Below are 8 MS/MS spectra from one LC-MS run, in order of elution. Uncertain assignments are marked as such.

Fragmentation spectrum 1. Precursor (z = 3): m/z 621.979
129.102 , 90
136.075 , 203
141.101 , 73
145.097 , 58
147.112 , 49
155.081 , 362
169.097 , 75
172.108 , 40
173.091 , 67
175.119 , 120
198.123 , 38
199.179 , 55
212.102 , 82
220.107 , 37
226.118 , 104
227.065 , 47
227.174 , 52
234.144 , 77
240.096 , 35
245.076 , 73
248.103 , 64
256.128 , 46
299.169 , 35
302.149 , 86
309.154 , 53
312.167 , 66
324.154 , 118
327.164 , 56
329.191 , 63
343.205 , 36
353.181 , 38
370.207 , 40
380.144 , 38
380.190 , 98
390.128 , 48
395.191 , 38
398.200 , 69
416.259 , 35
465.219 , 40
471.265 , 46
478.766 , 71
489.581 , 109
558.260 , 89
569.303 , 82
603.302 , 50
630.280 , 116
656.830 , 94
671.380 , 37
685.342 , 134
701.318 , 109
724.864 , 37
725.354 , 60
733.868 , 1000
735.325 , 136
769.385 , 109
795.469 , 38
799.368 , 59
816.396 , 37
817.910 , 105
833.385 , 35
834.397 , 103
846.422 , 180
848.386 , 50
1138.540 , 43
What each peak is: nothing assigned
Likeliest peptide: no confident match
Precursor neutral mass: 1862.915 Da

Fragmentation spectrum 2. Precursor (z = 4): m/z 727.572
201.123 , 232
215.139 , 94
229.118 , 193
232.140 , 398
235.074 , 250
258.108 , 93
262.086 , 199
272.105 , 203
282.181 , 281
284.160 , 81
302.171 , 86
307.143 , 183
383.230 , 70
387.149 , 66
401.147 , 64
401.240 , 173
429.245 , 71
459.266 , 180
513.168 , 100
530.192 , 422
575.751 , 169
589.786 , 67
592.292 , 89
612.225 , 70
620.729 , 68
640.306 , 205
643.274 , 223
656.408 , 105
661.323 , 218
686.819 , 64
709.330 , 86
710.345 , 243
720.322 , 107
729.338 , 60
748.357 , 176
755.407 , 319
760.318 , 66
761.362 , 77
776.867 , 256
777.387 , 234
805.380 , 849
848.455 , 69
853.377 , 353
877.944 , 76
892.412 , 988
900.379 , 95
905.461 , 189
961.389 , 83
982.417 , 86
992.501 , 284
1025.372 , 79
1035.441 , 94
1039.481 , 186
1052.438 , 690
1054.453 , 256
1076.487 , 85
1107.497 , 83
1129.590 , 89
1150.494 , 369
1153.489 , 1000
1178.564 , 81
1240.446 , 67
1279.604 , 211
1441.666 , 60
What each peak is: nothing assigned
Likeliest peptide: no peptide assigned
Precursor neutral mass: 2906.259 Da

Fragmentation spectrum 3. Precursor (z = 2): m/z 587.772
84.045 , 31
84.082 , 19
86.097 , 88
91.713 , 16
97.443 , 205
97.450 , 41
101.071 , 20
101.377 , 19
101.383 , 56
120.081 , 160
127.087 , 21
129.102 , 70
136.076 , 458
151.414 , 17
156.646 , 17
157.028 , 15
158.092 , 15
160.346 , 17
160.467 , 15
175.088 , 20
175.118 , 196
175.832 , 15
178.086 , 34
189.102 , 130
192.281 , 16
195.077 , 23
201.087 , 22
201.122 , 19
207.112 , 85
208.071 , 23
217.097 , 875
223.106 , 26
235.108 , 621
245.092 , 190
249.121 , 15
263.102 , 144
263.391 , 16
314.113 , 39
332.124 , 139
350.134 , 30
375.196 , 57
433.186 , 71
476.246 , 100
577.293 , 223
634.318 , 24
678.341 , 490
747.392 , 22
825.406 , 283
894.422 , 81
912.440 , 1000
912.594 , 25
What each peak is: nothing assigned
Likeliest peptide: no peptide assigned
Precursor neutral mass: 1173.529 Da

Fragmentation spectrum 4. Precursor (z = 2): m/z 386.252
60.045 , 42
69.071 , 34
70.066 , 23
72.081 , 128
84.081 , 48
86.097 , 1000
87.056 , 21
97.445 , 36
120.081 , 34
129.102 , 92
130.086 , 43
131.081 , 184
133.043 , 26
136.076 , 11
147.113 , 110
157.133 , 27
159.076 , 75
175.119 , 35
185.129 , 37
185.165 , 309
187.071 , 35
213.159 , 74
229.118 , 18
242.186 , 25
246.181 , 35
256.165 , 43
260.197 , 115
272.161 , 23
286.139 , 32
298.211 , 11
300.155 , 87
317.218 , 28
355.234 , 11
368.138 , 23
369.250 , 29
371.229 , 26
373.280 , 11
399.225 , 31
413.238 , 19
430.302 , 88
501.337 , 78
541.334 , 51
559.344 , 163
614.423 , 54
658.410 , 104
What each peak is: 147.113 y1 | 260.197 y2 | 373.280 y3 | 430.302 y4 | 559.344 y5 | 658.410 y6 | 213.159 b2 | 399.225 b4 | 129.102 y1-H2O | 130.086 y1-NH3 | 242.186 y2-H2O | 541.334 y5-H2O | 185.165 a2 | 371.229 a4 | 187.071 internal EG | 229.118 internal VE | 286.139 internal VEG | 300.155 internal EGI | 413.238 internal EGIL | 72.081 imm. V | 84.081 imm. K-NH3 | 86.097 imm. L/I
Likeliest peptide: IVEGILK
P(correct): 95%
Next best: none found
Formula: C36H66N8O10
Bonds covered: 6 of 6
From protein: Elongin-B (Elob, P62869)
Protein positions: 30-36
Precursor neutral mass: 770.489 Da
Looks chimeric with: SALALAVK (2+, m/z 386.75): 159.076 b2 | 246.181 y2 | 272.161 b3 | 317.218 y3 | 501.337 y5 | 614.423 y6

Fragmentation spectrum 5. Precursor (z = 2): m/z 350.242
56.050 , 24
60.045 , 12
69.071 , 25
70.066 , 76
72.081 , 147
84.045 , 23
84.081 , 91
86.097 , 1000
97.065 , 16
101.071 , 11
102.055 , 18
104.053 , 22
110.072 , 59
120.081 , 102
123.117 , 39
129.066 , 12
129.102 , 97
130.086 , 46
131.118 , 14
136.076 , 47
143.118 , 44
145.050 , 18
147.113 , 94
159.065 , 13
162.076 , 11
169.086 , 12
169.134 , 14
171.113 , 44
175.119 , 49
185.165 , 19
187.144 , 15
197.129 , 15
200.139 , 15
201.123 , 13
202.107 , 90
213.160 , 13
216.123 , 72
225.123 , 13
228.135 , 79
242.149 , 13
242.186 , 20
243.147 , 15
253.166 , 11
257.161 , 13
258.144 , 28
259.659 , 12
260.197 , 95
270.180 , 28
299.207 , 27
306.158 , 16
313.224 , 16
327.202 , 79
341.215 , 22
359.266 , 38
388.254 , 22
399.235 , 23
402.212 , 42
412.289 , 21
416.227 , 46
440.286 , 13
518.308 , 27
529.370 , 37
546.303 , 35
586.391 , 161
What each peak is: 147.113 y1 | 260.197 y2 | 359.266 y3 | 529.370 y5 | 586.391 y6 | 171.113 b2 | 228.135 b3 | 341.215 b4 | 440.286 b5 | 129.102 y1-H2O | 130.086 y1-NH3 | 242.186 y2-H2O | 143.118 a2 | 200.139 a3 | 313.224 a4 | 412.289 a5 | 185.165 internal IV-CO | 213.160 internal IV | 270.180 internal GIV | 327.202 internal GGIV | 72.081 imm. V | 84.081 imm. K-NH3 | 86.097 imm. L/I
Likeliest peptide: LGGIVLK
P(correct): 75%
Next best: something else, probability 25%
Precursor neutral mass: 698.469 Da

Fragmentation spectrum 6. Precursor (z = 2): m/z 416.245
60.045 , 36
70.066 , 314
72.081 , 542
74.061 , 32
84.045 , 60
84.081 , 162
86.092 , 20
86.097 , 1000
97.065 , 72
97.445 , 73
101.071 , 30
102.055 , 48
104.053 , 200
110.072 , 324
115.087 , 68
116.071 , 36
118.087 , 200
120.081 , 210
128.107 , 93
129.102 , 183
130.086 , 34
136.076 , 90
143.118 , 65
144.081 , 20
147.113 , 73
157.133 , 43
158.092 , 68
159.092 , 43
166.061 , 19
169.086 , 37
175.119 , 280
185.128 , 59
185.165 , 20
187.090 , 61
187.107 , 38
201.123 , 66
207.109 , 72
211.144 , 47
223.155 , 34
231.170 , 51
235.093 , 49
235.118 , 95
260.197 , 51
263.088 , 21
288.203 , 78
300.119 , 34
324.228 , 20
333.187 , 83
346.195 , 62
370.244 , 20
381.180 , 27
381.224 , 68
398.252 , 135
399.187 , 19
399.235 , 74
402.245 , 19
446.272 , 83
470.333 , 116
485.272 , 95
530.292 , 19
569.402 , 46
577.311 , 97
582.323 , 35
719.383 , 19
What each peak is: 147.113 y1 | 260.197 y2 | 470.333 y4 | 569.402 y5 | 263.088 b2 | 129.102 y1-H2O | 130.086 y1-NH3 | 235.093 a2 | 324.228 internal PLL | 70.066 imm. P | 72.081 imm. V | 84.081 imm. K-NH3 | 86.097 imm. L/I | 104.053 imm. M
Likeliest peptide: MMVPLLK
P(correct): 50%
Next best: something else, probability 50%
Precursor neutral mass: 830.475 Da

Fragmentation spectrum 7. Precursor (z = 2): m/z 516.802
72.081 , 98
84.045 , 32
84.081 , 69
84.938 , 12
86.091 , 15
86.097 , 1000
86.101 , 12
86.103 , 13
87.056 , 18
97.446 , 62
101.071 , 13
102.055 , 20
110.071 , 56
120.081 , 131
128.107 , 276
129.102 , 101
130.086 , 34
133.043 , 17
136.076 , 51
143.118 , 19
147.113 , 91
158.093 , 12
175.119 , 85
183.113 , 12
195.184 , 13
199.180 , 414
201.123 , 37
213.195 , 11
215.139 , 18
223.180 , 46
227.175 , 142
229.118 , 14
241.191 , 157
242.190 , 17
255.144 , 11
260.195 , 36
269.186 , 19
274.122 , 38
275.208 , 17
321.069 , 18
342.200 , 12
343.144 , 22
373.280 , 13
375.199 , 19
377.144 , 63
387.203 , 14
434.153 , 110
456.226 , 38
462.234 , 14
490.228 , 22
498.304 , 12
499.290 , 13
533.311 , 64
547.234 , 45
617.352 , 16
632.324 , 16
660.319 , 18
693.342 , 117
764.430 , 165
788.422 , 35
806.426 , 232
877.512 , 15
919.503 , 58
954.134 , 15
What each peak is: 147.113 y1 | 260.195 y2 | 373.280 y3 | 533.311 y4 | 693.342 y5 | 806.426 y6 | 919.503 y7 | 227.175 b2 | 660.319 b5 | 129.102 y1-H2O | 130.086 y1-NH3 | 199.180 a2 | 632.324 a5 | 274.122 internal LC(+57.02) | 321.069 internal C(+57.02)C(+57.02) | 387.203 internal LLC(+57.02) | 434.153 internal LC(+57.02)C(+57.02) | 547.234 internal LLC(+57.02)C(+57.02) | 84.081 imm. K-NH3 | 86.097 imm. L/I | 133.043 imm. C(cam)
Likeliest peptide: LLLC(+57.02)C(+57.02)LLK
P(correct): 98%
Next best: none found
Formula: C46H85N11O11S2
Bonds covered: 7 of 7
Precursor neutral mass: 1031.589 Da

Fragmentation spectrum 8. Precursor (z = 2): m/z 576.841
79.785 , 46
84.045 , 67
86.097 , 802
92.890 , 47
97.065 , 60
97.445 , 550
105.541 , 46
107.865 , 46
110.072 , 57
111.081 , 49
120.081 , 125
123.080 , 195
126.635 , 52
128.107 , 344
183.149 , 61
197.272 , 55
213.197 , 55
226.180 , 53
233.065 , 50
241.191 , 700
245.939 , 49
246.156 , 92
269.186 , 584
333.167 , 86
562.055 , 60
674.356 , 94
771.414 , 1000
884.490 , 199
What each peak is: nothing assigned
Likeliest peptide: none found
Precursor neutral mass: 1151.667 Da

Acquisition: Organism: Mus musculus. Conditions of this sample: material: whole brain lysate immunoprecipitate; treatment: anti-Gαo IP, GDP; dose: 100 µM nucleotide; extract: gel plug in-gel tryptic digest. The protein sample was treated with trypsin for digestion. The peptide ions were fragmented by HCD; the mass spectrometer was Q Exactive Plus.